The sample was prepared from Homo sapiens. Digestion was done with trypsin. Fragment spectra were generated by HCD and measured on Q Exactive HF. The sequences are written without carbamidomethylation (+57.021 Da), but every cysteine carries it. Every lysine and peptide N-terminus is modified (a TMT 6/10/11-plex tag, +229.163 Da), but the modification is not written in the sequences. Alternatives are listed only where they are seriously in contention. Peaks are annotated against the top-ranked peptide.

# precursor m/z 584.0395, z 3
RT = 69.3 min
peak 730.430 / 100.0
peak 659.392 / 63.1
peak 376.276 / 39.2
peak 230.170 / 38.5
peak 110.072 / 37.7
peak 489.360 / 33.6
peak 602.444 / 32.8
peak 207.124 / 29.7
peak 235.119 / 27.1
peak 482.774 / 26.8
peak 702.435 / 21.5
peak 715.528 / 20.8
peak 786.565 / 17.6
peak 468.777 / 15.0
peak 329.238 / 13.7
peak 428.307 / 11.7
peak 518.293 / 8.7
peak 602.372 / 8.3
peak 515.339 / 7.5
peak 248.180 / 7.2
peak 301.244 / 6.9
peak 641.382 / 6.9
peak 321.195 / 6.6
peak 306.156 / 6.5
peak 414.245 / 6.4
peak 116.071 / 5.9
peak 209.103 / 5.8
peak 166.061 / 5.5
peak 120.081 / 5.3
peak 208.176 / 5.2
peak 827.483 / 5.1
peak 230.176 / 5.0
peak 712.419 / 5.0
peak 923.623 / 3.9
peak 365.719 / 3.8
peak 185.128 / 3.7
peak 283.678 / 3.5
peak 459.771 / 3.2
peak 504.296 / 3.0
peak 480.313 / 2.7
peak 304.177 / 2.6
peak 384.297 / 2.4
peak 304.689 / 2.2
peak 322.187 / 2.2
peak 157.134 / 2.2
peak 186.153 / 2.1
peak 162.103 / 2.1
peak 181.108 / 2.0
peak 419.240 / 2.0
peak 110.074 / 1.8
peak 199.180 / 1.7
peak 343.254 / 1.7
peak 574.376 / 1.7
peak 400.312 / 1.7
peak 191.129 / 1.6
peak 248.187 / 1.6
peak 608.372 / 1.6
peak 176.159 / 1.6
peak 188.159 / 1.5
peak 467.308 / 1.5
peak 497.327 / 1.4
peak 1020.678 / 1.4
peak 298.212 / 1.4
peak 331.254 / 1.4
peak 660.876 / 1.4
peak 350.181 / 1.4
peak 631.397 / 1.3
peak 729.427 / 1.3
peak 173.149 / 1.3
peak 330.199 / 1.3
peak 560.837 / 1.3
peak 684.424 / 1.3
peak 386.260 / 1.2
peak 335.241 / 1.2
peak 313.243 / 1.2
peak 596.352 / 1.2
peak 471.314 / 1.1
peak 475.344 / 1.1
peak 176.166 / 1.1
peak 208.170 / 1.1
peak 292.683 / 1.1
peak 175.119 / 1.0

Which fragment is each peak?
110.072: H immonium, 157.134: AI-CO internal, 181.108: HA-CO internal, 185.128: AI internal, 207.124: PH-CO internal, 209.103: HA internal, 230.170: intact tag, 235.119: PH internal, 298.212: AIL internal, 301.244: a1, 306.156: APH internal, 322.187: HAI internal, 329.238: b1, 376.276: y1, 400.312: a2, 419.240: PHAI internal, 428.307: b2, 482.774: b8++, 489.360: y2, 497.327: b3-H2O, 515.339: b3, 518.293: b9++, 574.376: a4, 602.372: b4, 602.444: y3, 631.397: a5, 641.382: b5-H2O, 659.392: b5, 702.435: y12-H2O++, 712.419: b6-H2O, 715.528: y4, 730.430: b6, 786.565: y5, 827.483: b7, 923.623: y6, 1020.678: y7

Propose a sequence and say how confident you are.
VVSSGAPHAILLK (99%)

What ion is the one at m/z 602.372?
What appears at m/z 602.372 is b4, namely the first 4 residues (VVSS), charge 1+.